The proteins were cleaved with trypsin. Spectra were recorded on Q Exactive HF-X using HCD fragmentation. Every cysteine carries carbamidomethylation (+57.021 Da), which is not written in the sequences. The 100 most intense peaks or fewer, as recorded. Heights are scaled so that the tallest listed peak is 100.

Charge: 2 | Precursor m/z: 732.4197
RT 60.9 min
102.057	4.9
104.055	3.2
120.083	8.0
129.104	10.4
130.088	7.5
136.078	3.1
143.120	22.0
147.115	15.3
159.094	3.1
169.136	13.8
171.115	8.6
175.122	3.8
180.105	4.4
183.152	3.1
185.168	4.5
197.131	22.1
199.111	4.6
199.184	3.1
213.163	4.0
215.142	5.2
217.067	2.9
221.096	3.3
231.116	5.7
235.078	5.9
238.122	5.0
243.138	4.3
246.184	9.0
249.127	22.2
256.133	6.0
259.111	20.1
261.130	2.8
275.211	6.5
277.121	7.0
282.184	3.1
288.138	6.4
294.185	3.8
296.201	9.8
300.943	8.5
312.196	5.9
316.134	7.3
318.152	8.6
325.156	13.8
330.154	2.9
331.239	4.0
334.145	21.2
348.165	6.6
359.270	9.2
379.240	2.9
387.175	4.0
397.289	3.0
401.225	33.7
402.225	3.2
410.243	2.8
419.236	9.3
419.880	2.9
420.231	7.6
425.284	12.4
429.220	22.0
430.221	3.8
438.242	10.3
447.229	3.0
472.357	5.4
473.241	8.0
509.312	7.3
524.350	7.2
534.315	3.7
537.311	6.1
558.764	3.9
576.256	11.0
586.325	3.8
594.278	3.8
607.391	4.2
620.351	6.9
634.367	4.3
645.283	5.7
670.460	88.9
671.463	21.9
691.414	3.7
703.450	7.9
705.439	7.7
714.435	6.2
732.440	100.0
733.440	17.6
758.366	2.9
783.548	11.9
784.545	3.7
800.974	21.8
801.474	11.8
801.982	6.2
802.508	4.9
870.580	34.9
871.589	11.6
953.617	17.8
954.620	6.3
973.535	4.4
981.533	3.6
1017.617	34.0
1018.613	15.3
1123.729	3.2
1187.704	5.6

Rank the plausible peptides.
  EFGIM[Oxidation]SIPTLLVK - fairly confident

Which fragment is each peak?
670.460 → y6+
870.580 → y8+
1017.617 → y9+
249.127 → a2+
197.131 → int TL-H2O
143.120 → int GI-CO
429.220 → b4-H2O+
671.463 → y6+ M+1
334.145 → b3+
259.111 → b2-H2O+
953.617 → y9-CH4SO+
1018.613 → y9+ M+1
147.115 → y1+
425.284 → int IPTL
783.548 → y7+
871.589 → y8+ M+1
576.256 → b5-H2O+
129.104 → y1-H2O+
419.236 → a4+
359.270 → y3+
246.184 → y2+
318.152 → int GIM[Oxidation]
171.115 → int GI
120.083 → imm F
130.088 → y1-NH3+
509.312 → y9++
316.134 → b3-H2O+
524.350 → int PTLLV
277.121 → b2+
348.165 → int IM[Oxidation]S
954.620 → y9-CH4SO+ M+1
312.196 → int IPT
235.078 → int M[Oxidation]S
472.357 → y4+
215.142 → int TL
102.057 → a1+
199.111 → int PT
185.168 → int LV-CO
213.163 → int LV
430.221 → b4-H2O+ M+1
294.185 → int IPT-H2O
784.545 → y7+ M+1
1123.729 → y11-CH4SO+
104.055 → imm M
447.229 → b4+
217.067 → int M[Oxidation]S-H2O
330.154 → int IM[Oxidation]S-H2O
261.130 → int IM[Oxidation]

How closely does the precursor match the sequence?
Theory gives m/z 732.4125; the error is then +9.8 ppm.

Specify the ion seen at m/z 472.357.
m/z 472.357 is due to y4+, that is, the last 4 residues (LLVK), charge 1+.

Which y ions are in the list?
y1, y2, y3, y4, y6, y7, y8 and y9.

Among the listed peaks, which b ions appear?
b2, b3 and b4.